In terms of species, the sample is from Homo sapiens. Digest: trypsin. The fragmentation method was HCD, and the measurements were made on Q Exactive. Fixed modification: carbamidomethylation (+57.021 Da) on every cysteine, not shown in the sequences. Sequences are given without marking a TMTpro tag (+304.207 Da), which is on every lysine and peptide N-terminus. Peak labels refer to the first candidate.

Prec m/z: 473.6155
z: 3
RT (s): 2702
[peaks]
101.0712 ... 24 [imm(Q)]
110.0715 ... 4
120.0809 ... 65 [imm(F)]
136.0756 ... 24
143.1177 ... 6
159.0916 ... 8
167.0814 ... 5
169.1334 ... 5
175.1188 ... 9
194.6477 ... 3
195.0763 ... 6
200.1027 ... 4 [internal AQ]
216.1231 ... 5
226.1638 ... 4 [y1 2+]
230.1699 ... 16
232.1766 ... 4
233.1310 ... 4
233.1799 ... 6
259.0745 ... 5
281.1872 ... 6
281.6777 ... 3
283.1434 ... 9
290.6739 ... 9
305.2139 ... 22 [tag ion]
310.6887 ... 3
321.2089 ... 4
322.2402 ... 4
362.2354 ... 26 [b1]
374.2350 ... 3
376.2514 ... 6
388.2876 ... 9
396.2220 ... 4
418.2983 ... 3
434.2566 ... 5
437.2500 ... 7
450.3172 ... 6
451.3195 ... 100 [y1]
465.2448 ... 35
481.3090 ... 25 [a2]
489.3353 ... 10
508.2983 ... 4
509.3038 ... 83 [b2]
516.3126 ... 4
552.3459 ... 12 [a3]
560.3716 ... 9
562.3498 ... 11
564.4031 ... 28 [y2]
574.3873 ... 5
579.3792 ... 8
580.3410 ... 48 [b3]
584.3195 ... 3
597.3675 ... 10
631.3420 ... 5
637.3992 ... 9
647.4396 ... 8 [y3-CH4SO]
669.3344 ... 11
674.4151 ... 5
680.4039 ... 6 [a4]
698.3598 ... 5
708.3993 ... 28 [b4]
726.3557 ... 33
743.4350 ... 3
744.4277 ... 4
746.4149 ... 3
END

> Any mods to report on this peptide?
Reportable modification: yes; oxidation on M5.

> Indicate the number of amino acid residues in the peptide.
A total of 7 residues.

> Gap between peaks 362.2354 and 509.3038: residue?
The residue matching the gap of 147.0684 is phenylalanine (F), residue mass 147.0684.

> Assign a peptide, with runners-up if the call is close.
GFAQM(ox)LK
Probability: 0.99
Lower-ranked matches: n/a

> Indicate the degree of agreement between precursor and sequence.
m/z calculated: 473.6156. Resulting error: -0.1 ppm.